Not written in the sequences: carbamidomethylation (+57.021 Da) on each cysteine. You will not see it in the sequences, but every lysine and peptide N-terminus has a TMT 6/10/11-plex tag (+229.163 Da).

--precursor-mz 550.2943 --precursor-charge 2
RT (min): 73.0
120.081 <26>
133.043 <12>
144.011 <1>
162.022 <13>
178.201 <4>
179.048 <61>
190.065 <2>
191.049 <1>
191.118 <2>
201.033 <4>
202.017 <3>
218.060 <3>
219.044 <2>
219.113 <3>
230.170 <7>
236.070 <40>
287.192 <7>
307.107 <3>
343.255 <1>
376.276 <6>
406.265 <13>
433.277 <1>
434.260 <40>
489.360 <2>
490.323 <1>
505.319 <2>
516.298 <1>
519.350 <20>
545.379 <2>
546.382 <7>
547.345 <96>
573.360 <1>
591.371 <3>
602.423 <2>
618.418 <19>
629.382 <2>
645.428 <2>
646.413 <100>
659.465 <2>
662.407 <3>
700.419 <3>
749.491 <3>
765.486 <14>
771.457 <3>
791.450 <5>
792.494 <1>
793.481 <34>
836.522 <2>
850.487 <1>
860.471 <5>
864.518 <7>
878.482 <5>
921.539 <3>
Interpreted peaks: 179.048 [y(1) +C]; 236.070 [y(2) +G]; 307.107 [y(3) +A]; 287.192 [b(1) +G]; 434.260 [b(2) +F]; 547.345 [b(3) +L]; 646.413 [b(4) +V]; 793.481 [b(5) +F]; 864.518 [b(6) +A]; 921.539 [b(7) +G]; 218.060 [y(2)-H2O]; 406.265 [a(2)]; 519.350 [a(3)]; 618.418 [a(4)]; 765.486 [a(5)]; 836.522 [a(6)]; 191.118 [internal-FA-CO]; 219.113 [internal-FA]; 120.081 [F immonium]; 133.043 [C(cam) immonium]; 230.170 [tag ion]
Candidate sequences: {"GFLVFAGC": "99%"}
Modified residues: only the fixed ones
Chemical formula: C49[13C]4H79N10[15N]O12S
Calculated mass: 1098.5735 Da
Precursor error: +0.5 ppm
Share of listed intensity explained: 85%
Bond coverage: 7 of 7
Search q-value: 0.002
Protein match: D-beta-hydroxybutyrate dehydrogenase, mitochondrial (Bdh1, Q80XN0)
Protein positions: 79-86
Protein's organism: Mus musculus
Precursor neutral mass: 1098.574 Da
Cleavage: one end was not made by the enzyme

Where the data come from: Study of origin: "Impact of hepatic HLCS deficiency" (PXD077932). Source species: Mus musculus. The proteins were cleaved with trypsin. Instrument = Orbitrap Fusion Lumos; fragmentation = HCD.